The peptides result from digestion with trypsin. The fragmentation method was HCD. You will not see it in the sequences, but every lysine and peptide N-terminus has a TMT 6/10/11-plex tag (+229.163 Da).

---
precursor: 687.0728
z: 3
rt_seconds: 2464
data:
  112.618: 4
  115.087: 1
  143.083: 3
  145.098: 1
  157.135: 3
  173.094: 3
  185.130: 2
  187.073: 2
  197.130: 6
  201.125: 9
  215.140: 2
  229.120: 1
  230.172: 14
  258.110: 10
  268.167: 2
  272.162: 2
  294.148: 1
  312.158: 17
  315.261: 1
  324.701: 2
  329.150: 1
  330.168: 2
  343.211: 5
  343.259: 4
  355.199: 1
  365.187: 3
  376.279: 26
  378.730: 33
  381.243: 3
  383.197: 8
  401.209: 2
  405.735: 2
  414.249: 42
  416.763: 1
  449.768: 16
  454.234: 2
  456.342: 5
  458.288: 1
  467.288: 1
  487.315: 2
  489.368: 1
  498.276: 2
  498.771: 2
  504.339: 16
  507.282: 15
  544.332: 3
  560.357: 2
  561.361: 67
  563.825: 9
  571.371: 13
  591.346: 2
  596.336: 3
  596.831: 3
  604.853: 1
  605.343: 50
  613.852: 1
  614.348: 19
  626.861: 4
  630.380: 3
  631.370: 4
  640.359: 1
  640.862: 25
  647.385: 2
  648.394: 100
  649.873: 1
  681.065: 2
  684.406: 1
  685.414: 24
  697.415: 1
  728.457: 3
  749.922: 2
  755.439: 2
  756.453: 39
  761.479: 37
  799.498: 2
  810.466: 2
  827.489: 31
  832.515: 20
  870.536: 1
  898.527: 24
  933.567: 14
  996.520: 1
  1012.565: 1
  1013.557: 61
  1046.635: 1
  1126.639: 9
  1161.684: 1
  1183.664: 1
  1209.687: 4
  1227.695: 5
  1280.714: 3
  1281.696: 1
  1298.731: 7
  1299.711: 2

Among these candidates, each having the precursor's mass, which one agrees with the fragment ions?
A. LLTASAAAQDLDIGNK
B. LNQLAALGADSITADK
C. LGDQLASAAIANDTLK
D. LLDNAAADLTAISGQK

D

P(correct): 0.99
Matched peaks: 648.394 -> y4+, 561.361 -> y3+, 1013.557 -> b8+, 756.453 -> b5+, 761.479 -> y5+, 827.489 -> b6+, 376.279 -> y1+, 685.414 -> b4+, 898.527 -> b7+, 832.515 -> y6+, 312.158 -> int. DLT-H2O, 504.339 -> y2+, 933.567 -> y7+, 230.172 -> whole tag, 571.371 -> b3+, 258.110 -> int. AAD, 201.125 -> int. IS, 1126.639 -> b9+, 1298.731 -> b11+, 197.130 -> int. LT-H2O, 456.342 -> b2+, 1227.695 -> b10+, 343.259 -> b1+, 631.370 -> y4-NH3+, 1209.687 -> b10-H2O+, 157.135 -> int. AI-CO, 630.380 -> y4-H2O+, 1280.714 -> b11-H2O+, 728.457 -> a5+, 173.094 -> int. TA, 143.083 -> int. AA, 544.332 -> y3-NH3+, 381.243 -> y5++, 324.701 -> y4++, 401.209 -> int. ADLT, 272.162 -> int. AIS, 487.315 -> y2-NH3+, 187.073 -> int. AD, 681.065 -> precursor-H2O+++, 810.466 -> b6-NH3+, 330.168 -> int. DLT, 215.140 -> int. LT, 799.498 -> a6+, 185.130 -> int. AI, 329.150 -> int. AAAD, 467.288 -> y7++, 416.763 -> y6++, 315.261 -> a1+, 229.120 -> int. LD, 1161.684 -> y9+, 145.098 -> int. TA-CO, 1281.696 -> b11-NH3+, 870.536 -> a7+, 115.087 -> int. AA-CO